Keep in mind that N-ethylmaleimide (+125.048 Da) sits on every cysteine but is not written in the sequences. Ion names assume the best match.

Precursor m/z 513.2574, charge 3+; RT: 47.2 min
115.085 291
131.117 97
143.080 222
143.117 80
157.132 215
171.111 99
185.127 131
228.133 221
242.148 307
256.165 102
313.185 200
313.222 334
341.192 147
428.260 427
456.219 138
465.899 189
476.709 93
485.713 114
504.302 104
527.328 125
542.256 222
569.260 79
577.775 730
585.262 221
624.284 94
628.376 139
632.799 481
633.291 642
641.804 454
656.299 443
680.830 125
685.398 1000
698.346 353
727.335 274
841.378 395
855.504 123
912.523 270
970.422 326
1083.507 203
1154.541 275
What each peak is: 341.192: y3+ | 456.219: y4+ | 585.262: y5+ | 656.299: y6+ | 727.335: y7+ | 841.378: y8+ | 970.422: y9+ | 485.713: y9++ | 1083.507: y10+ | 542.256: y10++ | 1154.541: y11+ | 577.775: y11++ | 641.804: y12++ | 698.346: y13++ | 465.899: y13+++ | 143.080: b2+ | 256.165: b3+ | 476.709: y9-H2O++ | 569.260: y11-NH3++ | 632.799: y12-H2O++ | 633.291: y12-NH3++ | 115.085: a2+ | 157.132: AL-CO internal | 185.127: AL internal | 242.148: LQ internal | 313.185: ALQ internal
Leading candidate: AALQALENAAEDHGK
P(correct): 99%
Modified residues: none
Calculated monoisotopic mass: 1536.7532 Da
Observed mass: 1536.750 Da
Order not fixed by the main ion series: H13-K15

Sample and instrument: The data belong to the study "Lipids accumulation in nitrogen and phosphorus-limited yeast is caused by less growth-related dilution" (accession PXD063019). Organisms in this study: Yarrowia lipolytica and Rhodotorula toruloides. The proteins were cleaved with trypsin. Ion dissociation was performed by HCD.